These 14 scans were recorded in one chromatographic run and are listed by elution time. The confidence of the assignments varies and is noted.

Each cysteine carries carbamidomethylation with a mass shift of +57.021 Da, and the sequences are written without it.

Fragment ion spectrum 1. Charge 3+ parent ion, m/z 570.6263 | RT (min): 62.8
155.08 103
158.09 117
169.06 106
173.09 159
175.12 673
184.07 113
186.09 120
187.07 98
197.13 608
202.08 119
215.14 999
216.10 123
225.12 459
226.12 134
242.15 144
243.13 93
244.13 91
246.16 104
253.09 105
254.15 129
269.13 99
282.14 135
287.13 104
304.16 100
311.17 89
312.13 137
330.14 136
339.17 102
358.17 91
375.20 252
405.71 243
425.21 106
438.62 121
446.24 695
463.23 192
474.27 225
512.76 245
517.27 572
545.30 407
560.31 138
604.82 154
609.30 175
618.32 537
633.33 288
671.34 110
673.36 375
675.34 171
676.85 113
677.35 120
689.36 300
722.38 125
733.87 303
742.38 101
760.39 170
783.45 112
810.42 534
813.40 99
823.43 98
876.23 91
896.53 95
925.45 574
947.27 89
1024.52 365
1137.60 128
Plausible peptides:
  ELGGSGALVDHQAGLER with an M+1 precursor (prob. 90%)
Chemical formula: C71H117N23O26
Order not shown by the fragments: E1-L2, G14-L15
Peak annotations:
m/z 158.09: y1-NH3
m/z 175.12: y1
m/z 184.07: int(GGS-H2O)
m/z 202.08: int(GGS)
m/z 215.14: a2
m/z 216.10: int(SGA)
m/z 225.12: b2-H2O
m/z 242.15: int(GAL)
m/z 243.13: b2
m/z 253.09: int(DH)
m/z 282.14: b3-H2O
m/z 287.13: y2-NH3
m/z 304.16: y2
m/z 339.17: b4-H2O
m/z 405.71: y7(2+)
m/z 463.23: y8(2+)
m/z 474.27: y4
m/z 512.76: y9(2+)
m/z 545.30: y5
m/z 604.82: y11(2+)
m/z 609.30: b13-H2O(2+)
m/z 633.33: y12(2+)
m/z 673.36: y6
m/z 676.85: y13(2+)
m/z 677.35: y13(2+)+i
m/z 733.87: y15(2+)
m/z 810.42: y7
m/z 925.45: y8
m/z 1024.52: y9
m/z 1137.60: y10

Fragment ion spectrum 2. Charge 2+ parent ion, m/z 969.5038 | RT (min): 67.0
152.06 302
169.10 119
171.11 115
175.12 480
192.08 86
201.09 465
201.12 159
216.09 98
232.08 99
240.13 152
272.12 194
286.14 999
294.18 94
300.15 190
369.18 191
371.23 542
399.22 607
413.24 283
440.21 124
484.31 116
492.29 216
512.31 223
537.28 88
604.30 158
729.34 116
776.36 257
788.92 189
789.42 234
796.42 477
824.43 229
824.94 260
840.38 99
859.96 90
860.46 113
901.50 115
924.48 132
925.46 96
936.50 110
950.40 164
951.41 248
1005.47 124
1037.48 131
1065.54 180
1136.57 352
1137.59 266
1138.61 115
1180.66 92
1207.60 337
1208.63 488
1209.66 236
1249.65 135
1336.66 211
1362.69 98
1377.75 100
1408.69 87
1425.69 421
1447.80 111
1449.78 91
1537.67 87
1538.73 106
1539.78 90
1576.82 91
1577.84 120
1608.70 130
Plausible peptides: none found
A peptide near this m/z would explain some peaks: VADILPKRDEAPAAEAAEA [z=2] - b2 171.11, b3 286.14, b4 399.22, b5 512.31, y8 729.34, y14 1425.69

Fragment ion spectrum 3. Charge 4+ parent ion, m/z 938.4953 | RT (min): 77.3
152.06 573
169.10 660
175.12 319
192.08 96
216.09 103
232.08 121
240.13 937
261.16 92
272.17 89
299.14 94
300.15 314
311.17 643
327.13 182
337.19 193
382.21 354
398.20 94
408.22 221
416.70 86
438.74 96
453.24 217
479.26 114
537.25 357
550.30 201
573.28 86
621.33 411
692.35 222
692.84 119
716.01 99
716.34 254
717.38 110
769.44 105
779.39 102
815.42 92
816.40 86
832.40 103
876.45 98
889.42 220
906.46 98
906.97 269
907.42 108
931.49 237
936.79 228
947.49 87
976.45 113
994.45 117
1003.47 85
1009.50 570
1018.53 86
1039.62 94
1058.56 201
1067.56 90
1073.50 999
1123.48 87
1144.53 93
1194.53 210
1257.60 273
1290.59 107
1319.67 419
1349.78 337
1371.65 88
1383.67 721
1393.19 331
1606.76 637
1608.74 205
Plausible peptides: no confident match

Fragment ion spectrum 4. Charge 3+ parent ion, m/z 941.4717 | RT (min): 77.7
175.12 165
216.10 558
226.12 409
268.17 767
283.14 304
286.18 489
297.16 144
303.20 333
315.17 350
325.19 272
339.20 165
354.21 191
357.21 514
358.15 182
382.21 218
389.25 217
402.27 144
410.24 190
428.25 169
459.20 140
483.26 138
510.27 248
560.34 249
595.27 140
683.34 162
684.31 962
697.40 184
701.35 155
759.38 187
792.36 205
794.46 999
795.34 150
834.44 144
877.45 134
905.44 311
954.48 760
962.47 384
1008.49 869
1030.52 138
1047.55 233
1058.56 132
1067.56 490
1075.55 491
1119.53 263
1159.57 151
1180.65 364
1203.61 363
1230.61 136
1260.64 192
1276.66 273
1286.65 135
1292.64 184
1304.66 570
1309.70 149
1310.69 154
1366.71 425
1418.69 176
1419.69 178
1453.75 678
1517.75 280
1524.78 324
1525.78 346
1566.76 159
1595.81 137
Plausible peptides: no confident match

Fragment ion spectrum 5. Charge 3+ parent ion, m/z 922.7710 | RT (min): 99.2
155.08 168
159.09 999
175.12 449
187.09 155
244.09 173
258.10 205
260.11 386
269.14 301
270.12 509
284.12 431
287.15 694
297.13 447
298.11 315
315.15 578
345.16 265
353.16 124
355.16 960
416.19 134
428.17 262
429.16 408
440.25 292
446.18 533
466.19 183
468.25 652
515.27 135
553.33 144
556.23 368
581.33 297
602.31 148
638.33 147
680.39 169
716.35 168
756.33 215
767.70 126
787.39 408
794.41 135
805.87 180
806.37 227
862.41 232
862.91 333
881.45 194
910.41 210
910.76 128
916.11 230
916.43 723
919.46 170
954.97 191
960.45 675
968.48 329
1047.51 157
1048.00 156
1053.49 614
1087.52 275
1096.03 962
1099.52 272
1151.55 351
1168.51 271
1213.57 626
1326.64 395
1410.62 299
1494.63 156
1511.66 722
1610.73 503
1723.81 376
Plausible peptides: no confident match
A peptide near this m/z would explain some peaks: QWMQPGEAIIVTNQDHEANSGPWR [z=3] - y1 175.12, b2 315.15, b3 446.18, y4 515.27, y6 716.35, y7 787.39, y8 916.43, y9 1053.49, y10 1168.51, y12 1410.62, y13 1511.66, y14 1610.73, y15 1723.81

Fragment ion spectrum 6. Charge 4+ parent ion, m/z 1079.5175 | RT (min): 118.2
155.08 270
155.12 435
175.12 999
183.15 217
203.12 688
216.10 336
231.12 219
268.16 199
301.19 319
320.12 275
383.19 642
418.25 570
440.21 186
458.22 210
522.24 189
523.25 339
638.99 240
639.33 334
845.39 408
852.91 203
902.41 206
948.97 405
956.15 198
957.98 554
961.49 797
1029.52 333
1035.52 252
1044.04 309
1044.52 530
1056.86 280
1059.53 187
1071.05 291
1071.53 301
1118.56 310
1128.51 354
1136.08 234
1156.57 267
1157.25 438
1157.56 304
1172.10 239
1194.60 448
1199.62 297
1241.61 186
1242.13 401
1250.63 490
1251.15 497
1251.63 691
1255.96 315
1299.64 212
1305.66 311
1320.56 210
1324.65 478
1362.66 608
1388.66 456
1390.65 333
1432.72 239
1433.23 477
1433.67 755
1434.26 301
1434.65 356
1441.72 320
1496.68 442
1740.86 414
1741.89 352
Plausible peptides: none found

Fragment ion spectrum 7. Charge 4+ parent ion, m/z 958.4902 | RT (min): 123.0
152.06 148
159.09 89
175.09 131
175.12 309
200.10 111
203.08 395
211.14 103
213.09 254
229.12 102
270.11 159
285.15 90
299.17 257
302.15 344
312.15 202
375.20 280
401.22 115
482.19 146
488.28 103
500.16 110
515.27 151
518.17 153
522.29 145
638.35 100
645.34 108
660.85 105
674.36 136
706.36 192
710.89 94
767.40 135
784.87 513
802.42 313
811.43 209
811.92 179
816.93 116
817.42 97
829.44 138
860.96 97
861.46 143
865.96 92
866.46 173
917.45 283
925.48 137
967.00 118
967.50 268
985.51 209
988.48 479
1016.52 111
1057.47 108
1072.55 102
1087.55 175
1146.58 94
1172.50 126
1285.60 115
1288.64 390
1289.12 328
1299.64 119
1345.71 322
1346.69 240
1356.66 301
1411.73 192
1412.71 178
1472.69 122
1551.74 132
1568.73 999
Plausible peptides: unassigned

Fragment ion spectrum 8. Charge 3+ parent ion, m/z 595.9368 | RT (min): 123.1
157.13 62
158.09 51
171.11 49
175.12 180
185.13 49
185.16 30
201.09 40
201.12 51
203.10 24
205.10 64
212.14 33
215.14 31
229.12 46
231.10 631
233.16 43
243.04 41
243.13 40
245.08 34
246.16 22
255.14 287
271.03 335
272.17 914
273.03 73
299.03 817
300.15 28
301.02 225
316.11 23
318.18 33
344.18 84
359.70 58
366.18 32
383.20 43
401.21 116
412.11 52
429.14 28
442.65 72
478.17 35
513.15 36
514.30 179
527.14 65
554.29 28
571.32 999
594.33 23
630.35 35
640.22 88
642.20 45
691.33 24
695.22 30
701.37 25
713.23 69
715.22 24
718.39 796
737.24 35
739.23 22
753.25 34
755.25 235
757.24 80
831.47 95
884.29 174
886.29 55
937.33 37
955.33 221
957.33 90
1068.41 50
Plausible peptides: no reliable match

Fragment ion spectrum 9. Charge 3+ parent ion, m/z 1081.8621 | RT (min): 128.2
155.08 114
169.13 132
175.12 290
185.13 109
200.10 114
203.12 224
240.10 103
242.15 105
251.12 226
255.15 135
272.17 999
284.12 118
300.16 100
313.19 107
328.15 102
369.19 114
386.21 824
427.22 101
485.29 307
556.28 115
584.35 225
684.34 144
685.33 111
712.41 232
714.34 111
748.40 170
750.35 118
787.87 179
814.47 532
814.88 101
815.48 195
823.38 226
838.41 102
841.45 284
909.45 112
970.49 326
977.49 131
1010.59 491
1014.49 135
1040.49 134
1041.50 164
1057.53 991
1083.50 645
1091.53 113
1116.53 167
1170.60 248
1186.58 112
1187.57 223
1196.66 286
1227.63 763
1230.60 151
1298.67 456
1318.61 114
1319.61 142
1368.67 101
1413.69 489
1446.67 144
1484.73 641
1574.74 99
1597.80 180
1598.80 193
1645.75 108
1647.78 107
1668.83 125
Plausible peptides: no confident match
A peptide near this m/z would explain some peaks: FMGPGAAYAHIAMQQAIADAGLSEEQVVNPR [z=3] - y1 175.12, y2 272.17, y3 386.21, y4 485.29, y5 584.35, y6 712.41, y7 841.45, y8 970.49, y9 1057.53, b11 1116.53, b12 1187.57, y11 1227.63, y12 1298.67, b13 1318.61, y13 1413.69, b14 1446.67, y14 1484.73, b16 1645.75

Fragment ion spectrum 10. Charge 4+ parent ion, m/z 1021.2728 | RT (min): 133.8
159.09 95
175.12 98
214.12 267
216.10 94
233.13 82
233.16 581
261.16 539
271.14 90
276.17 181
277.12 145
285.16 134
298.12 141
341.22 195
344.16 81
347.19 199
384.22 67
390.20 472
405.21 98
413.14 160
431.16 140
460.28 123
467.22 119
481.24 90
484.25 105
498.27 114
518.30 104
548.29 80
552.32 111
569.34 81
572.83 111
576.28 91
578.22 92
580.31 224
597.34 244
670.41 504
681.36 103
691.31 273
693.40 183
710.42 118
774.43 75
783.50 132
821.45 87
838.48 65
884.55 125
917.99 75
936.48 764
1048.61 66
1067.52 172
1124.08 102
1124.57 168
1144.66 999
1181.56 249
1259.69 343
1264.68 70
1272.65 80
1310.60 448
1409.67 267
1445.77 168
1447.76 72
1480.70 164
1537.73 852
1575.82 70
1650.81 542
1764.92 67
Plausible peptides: no confident match

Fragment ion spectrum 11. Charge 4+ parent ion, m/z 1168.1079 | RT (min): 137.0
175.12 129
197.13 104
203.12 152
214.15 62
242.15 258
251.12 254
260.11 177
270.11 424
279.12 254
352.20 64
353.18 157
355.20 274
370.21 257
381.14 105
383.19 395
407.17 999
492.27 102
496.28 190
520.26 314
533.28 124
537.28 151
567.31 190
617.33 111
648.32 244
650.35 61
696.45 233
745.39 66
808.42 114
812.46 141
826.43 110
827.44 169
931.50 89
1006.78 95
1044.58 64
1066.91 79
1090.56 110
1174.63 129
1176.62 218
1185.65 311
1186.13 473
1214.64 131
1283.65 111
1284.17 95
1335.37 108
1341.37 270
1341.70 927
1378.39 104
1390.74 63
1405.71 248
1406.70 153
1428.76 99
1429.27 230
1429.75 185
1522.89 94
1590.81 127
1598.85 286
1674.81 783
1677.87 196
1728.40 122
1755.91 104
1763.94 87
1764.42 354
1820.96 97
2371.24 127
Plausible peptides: none found

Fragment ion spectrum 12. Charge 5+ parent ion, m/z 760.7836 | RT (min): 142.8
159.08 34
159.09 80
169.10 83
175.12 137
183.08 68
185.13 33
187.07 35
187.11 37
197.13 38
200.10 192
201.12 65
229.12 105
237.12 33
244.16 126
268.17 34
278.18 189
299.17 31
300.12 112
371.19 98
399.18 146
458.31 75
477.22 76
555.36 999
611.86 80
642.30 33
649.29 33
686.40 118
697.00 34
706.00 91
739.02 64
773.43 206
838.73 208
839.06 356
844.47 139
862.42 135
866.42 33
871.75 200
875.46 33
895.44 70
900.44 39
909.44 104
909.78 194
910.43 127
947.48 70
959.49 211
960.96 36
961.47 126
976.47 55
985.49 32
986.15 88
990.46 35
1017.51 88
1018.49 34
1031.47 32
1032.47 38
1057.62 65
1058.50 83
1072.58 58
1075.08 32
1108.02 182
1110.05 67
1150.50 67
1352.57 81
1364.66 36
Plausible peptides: unassigned
A peptide near this m/z would explain some peaks: ADRPAMYMVDSDKGITNLHVPSDVIIDASMPAVIR [z=5] - y1 175.12, b2 187.07, y4 458.31, y5 555.36, y6 686.40, y8 844.47, y9 959.49, y10 1072.58, b10 1150.50, b12 1352.57

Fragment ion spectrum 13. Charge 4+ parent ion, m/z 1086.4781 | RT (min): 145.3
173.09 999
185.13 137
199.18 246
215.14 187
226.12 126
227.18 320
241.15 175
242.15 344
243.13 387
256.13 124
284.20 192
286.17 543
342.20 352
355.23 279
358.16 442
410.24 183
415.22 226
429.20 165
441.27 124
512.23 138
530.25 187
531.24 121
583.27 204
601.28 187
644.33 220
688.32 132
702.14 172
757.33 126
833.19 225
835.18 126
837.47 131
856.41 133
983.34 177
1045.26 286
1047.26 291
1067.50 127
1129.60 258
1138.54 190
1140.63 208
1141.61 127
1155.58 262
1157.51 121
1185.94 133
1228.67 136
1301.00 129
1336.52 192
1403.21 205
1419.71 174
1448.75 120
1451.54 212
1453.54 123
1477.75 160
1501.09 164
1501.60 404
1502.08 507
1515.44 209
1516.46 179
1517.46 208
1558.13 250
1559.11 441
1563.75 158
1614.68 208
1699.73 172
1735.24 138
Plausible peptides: unidentified

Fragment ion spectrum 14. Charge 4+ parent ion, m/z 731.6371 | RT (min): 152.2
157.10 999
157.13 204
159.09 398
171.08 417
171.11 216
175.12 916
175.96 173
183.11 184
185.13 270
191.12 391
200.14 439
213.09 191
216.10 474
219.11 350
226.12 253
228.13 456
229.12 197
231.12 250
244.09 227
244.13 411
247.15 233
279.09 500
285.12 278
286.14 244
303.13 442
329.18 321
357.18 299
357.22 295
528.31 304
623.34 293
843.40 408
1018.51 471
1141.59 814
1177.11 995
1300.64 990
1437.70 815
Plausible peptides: none found

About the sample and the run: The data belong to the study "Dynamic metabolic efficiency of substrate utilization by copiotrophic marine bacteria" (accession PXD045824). Organisms in this study: Alteromonas macleodii and Ruegeria pomeroyi DSS-3. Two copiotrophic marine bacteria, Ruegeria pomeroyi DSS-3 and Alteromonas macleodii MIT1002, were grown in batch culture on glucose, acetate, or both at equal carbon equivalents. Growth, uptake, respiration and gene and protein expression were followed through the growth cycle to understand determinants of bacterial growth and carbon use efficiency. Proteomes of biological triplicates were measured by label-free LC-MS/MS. Sample conditions: strain: DSS-3; material: cells; medium: glucose + acetate. Proteolysis: trypsin. Acquired on Orbitrap Fusion.